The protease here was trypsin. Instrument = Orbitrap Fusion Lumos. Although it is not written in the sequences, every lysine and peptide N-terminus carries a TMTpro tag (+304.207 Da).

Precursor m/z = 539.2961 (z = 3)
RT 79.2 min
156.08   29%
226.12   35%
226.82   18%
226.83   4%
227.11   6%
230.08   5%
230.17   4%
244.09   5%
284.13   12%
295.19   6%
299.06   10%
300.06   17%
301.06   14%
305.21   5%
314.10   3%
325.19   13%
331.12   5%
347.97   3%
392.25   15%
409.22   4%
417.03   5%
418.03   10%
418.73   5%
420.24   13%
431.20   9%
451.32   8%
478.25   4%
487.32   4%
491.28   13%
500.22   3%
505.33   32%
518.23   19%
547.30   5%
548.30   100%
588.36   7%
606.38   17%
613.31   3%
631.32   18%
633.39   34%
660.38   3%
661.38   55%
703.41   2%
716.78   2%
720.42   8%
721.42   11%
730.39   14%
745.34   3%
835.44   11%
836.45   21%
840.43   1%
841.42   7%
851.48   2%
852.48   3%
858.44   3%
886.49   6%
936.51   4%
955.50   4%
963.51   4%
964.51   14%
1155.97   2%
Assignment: DAGIPQVLSFGAH - 99%
Modifications: only the fixed ones; Theoretical neutral mass: 1614.8690 Da; Error: -1.6 ppm; Matched intensity: 60%; Bonds covered: 12 of 12; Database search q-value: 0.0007; Protein match: Outer membrane protein beta-barrel domain-containing protein (Bd3340, Q6MI35); Protein positions: 68-80; Protein's organism: Bdellovibrio bacteriovorus; Residues the ladder does not order: none
Peak assignments:
548.30 → b3
661.38 → b4
226.12 → int(PQ)
633.39 → a4
156.08 → y1
518.23 → y5
631.32 → y6
392.25 → a1
730.39 → y7
325.19 → int(PQV)
491.28 → b2
420.24 → b1
284.13 → y3
431.20 → y4
841.42 → y8-NH3
227.11 → y2
886.49 → b6
305.21 → tag ion
955.50 → y9
478.25 → y9 2+
613.31 → y6-H2O
500.22 → y5-H2O
858.44 → y8
840.43 → y8-H2O